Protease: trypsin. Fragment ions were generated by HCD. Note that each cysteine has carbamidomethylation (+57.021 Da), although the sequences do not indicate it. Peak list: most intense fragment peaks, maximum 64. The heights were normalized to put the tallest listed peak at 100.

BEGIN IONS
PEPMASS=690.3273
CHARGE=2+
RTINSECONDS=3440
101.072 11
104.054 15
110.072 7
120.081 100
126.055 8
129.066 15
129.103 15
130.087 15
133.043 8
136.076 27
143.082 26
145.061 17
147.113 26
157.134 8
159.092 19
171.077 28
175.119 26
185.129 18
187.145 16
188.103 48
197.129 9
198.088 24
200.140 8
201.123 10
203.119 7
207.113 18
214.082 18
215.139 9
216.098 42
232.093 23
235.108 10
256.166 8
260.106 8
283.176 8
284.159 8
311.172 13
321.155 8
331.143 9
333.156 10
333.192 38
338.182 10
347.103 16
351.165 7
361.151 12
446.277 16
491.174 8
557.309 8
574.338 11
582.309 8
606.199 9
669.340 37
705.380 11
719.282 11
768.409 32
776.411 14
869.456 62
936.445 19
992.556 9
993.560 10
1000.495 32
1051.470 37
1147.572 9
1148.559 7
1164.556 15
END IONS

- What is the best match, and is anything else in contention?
    NTLDCAMQIWK - 0.99

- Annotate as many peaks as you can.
  101.072	imm Q
104.054	imm M
129.103	y1-H2O
130.087	y1-NH3
133.043	imm C(cam)
147.113	y1
159.092	imm W
188.103	a2
198.088	b2-H2O
216.098	b2
311.172	b3-H2O
331.143	internal AMQ
333.192	y2
347.103	internal DCA
446.277	y3
491.174	internal CAMQ
557.309	y4-NH3
574.338	y4
705.380	y5
776.411	y6
936.445	y7
1051.470	y8
1164.556	y9